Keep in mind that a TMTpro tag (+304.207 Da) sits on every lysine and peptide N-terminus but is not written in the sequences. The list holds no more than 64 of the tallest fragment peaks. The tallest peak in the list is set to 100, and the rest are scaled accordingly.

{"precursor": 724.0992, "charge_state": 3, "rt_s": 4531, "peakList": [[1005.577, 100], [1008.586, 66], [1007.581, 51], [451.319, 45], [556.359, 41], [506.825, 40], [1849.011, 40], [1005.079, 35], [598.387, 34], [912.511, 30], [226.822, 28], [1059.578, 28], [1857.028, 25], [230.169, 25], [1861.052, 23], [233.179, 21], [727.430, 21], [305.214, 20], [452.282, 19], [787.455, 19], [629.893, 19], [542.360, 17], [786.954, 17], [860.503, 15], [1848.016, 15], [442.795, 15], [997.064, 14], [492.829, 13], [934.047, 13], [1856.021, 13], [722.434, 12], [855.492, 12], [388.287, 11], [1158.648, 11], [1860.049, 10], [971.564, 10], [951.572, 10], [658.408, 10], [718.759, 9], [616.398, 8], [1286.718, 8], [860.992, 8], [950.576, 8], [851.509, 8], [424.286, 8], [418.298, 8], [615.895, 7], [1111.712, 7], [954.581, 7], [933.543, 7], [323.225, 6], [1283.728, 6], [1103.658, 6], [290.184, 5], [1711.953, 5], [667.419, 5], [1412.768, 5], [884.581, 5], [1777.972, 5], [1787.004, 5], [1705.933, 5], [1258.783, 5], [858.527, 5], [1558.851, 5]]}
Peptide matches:
1. FKQVFGQEFK: high
Mass error: -0.5 ppm
Bond coverage: 9 of 9
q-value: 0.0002
Measured neutral mass: 2169.276 Da
Residues the ladder does not order: none
Matched peaks: {"305.214": "tag ion", "424.286": "a1", "442.795": "b2²⁺", "451.319": "y1", "452.282": "b1", "506.825": "b3²⁺", "556.359": "b4²⁺", "598.387": "y2", "629.893": "b5²⁺", "658.408": "b6²⁺", "722.434": "b7²⁺", "727.430": "y3", "786.954": "b8²⁺", "787.455": "b8²⁺ isotope", "855.492": "y4", "884.581": "b2", "912.511": "y5", "1059.578": "y6", "1111.712": "b4", "1158.648": "y7", "1258.783": "b5"}

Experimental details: The protein sample was treated with trypsin for digestion. Data were collected on Orbitrap Fusion Lumos.